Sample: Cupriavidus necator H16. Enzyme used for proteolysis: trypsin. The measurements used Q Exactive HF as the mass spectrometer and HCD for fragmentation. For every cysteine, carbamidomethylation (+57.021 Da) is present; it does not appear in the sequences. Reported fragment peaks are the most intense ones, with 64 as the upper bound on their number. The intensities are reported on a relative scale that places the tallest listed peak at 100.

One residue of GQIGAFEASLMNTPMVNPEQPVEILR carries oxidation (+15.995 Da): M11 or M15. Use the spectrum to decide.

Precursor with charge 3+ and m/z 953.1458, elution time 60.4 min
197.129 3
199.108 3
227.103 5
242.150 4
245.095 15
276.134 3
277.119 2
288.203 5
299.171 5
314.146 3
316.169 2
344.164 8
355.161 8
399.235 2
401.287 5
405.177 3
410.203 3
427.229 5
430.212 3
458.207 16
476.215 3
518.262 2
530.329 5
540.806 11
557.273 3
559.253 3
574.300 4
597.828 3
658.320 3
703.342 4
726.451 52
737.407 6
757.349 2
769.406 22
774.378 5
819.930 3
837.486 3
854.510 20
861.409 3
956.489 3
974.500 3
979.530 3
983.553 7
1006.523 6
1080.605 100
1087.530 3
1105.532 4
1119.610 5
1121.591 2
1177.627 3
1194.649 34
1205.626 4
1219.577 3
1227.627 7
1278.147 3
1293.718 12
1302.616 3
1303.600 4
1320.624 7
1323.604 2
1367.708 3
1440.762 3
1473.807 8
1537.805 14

On the basis of y(13)++ at 769.406, b(13) at 1320.624 and y(13) at 1537.805, the site that fits is M15, not M11. Result: site M15, GQIGAFEASLMNTPM(+15.99)VNPEQPVEILR.

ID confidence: very high
Interpreted peaks: 288.203 = y(2), 401.287 = y(3), 530.329 = y(4), 726.451 = y(6), 854.510 = y(7), 983.553 = y(8), 1080.605 = y(9), 540.806 = y(9)++, 1194.649 = y(10), 597.828 = y(10)++, 1293.718 = y(11), 1440.762 = y(12), 1537.805 = y(13), 769.406 = y(13)++, 819.930 = y(14)++, 299.171 = b(3), 427.229 = b(5), 574.300 = b(6), 703.342 = b(7), 774.378 = b(8), 861.409 = b(9), 974.500 = b(10), 1105.532 = b(11), 1219.577 = b(12), 1320.624 = b(13), 837.486 = y(7)-NH3, 1177.627 = y(10)-NH3, 1473.807 = y(13)-CH4SO, 737.407 = y(13)-CH4SO++, 410.203 = b(5)-NH3, 557.273 = b(6)-NH3, 757.349 = b(8)-NH3, 956.489 = b(10)-H2O, 1087.530 = b(11)-H2O, 1302.616 = b(13)-H2O, 1303.600 = b(13)-NH3, 399.235 = a(5), 197.129 = PV internal, 199.108 = TP internal, 227.103 = PE internal, 242.150 = QI internal, 245.095 = PM(+15.99) internal, 276.134 = GAF internal, 277.119 = FE internal, 344.164 = PM(+15.99)V internal, 355.161 = PEQ internal, 405.177 = GAFE internal, 458.207 = PM(+15.99)VN internal